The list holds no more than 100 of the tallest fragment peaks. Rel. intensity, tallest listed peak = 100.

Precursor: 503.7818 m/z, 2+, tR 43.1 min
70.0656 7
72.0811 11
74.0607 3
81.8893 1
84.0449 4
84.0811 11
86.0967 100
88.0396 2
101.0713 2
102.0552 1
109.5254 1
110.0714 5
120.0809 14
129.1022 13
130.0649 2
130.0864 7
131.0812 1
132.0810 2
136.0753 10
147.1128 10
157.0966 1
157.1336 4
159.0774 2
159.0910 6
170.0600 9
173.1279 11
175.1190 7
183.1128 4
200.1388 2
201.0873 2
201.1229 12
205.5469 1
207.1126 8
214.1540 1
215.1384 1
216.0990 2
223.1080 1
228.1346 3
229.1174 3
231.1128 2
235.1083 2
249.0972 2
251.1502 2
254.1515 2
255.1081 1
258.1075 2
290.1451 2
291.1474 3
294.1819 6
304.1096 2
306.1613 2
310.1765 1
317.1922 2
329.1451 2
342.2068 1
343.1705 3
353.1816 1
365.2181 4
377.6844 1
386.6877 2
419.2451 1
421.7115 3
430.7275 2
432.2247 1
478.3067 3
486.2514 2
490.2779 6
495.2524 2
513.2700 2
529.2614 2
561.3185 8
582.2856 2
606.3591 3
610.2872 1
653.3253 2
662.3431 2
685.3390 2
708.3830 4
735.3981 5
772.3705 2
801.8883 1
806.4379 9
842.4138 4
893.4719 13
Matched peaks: y1 +K 147.1128; y2 +F 294.1819; y3 +A 365.2181; y4 +L 478.3067; y5 +Q 606.3591; y6 +E 735.3981; y7 +A 806.4379; y8 +S 893.4719; b2 +IS 201.1229; b5 +AEQ 529.2614; y1-H2O 129.1022; y1-NH3 130.0864; b2-H2O 183.1128; b3-H2O 254.1515; a2 173.1279; int. SA-CO 131.0812; int. SA 159.0774; int. AE 201.0873; int. EQ 258.1075; int. AEQ 329.1451; imm. E-H2O 84.0449; imm. K-NH3 84.0811; imm. L/I 86.0967; imm. Q 101.0713; imm. E 102.0552; imm. F 120.0809
Putative peptide: ISAEQLAFK
Assignment confidence: very high, 99%
Alternative assignments: n/a
Modifications: none
Formula: C46H75N11O14
Calculated monoisotopic mass: 1005.5495 Da
Explained intensity: 59%
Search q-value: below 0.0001

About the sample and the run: The sample was sourced from Maribacter sp. MAR_2009_72. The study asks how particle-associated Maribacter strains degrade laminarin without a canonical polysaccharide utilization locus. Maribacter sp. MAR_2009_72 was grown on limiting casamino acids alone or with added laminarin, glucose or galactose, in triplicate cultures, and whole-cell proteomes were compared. Sample details: strain: MAR_2009_72 (DSM 29384); material: cells; medium: HaHa_100V with 0.3 g/L casamino acids; treatment: galactose; dose: 2 g/L; time: harvest at OD600 0.25. The proteins underwent trypsin digestion. Fragmentation: HCD; instrument: Q Exactive HF.